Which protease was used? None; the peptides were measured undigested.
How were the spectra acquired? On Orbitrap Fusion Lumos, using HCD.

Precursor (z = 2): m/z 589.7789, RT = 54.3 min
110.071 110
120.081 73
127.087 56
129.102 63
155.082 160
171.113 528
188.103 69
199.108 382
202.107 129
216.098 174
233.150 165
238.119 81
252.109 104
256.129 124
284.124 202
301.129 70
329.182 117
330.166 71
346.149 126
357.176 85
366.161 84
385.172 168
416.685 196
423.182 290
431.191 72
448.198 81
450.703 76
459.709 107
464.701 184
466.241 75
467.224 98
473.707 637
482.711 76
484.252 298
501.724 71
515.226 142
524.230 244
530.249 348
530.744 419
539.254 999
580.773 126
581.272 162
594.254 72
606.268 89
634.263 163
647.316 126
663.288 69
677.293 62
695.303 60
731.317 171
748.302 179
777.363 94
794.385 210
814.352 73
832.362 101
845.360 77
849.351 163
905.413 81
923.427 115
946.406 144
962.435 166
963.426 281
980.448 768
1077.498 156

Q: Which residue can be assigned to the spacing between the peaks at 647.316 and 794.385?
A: The spacing comes out at 147.069. That corresponds to phenylalanine (F), residue mass 147.068.

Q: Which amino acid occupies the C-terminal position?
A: L/I (leucine or isoleucine).

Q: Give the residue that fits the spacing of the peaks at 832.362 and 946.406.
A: The peaks are 114.044 apart, matching asparagine (N) with residue mass 114.043.

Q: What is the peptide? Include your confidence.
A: TPGEFYHNTL (0.99)

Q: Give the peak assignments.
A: 539.254 y9++ | 980.448 y8 | 473.707 b8++ | 171.113 a2 | 530.744 y9-NH3++ | 199.108 b2 | 530.249 y9-H2O++ | 484.252 y4 | 963.426 y8-NH3 | 524.230 b9++ | 794.385 y6 | 284.124 int. PGE | 416.685 b7++ | 464.701 b8-H2O++ | 216.098 int. NT | 731.317 int. PGEFYH | 385.172 b4 | 962.435 y8-H2O | 233.150 y2 | 581.272 parent-H2O++ 13C | 155.082 int. PG | 1077.498 y9 | 946.406 b8 | 515.226 b9-H2O++ | 647.316 y5 | 580.773 parent-H2O++ | 256.129 b3 | 329.182 y3-H2O | 923.427 y7 | 110.071 immonium H | 252.109 int. HN | 832.362 b7 | 467.224 y4-NH3 | 777.363 y6-NH3 | 357.176 a4 | 238.119 b3-H2O | 448.198 int. FYH | 905.413 y7-H2O | 466.241 y4-H2O | 814.352 b7-H2O | 120.081 immonium F | 594.254 int. PGEFY | 431.191 int. PGEF | 330.166 y3-NH3 | 301.129 int. YH | 188.103 int. NT-CO | 677.293 b6-H2O | 695.303 b6 | 127.087 int. PG-CO

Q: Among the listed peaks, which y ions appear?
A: y2, y4, y5, y6, y7, y8 and y9.

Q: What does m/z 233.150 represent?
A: Ion y2 is the peak at m/z 233.150: the last 2 residues (TL), charge 1+.

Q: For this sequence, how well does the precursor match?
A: With a calculated m/z of 589.7775, the error comes to +2.4 ppm.

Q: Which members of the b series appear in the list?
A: b2, b3, b4, b6, b7, b8 and b9.